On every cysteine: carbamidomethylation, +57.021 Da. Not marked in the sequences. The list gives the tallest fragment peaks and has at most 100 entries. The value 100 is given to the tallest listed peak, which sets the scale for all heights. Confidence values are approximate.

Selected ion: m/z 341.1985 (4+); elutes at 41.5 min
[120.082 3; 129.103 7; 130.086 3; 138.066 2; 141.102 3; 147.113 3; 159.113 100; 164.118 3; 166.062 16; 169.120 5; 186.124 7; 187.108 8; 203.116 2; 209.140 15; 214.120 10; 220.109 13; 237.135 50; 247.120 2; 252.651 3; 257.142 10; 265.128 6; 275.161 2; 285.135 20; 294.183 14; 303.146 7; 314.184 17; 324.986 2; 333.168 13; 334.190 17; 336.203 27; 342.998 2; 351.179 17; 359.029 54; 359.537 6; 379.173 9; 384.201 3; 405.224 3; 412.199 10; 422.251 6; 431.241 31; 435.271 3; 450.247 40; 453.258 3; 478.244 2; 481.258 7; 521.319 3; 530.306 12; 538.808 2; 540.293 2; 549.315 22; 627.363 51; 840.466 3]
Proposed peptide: SVVHVNVPVHFK [0.99]
Elemental formula: C64H100N18O15
Calculated monoisotopic mass: 1360.7616 Da
Share of listed intensity explained: 57%
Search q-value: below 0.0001
Protein: Large ribosomal subunit protein bL25 (rplY, Q57BY2)
Location: 101-112
Observed mass: 1360.765 Da
Order not shown by the fragments: S1-V2, H4-V5, N6-V7
Annotated peaks: immonium F at 120.08, y(1)-H2O at 129.10, y(1)-NH3 at 130.09, y(1) at 147.11, a(2) at 159.11, b(2) at 187.11, b(4)-H2O^2 at 203.12, b(5)-H2O^2 at 252.65, y(4)-NH3^2 at 257.14, y(2) at 294.18, y(5)^2 at 314.18, internal PVH at 334.19, internal VVH at 336.20, internal HVN at 351.18, y(9)^3 at 359.54, internal VHF at 384.20, b(4)-H2O at 405.22, y(3) at 431.24, internal VVHV at 435.27, internal VHVN at 450.25, internal PVHF at 481.26, y(4) at 530.31, y(9)^2 at 538.81, y(5) at 627.36, y(7) at 840.47

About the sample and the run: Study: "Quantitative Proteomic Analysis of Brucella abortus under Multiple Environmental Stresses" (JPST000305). Source species: Brucella abortus. Conditions of this sample: strain: 104-M; material: cells. Protease used: trypsin. Instrument | Q Exactive.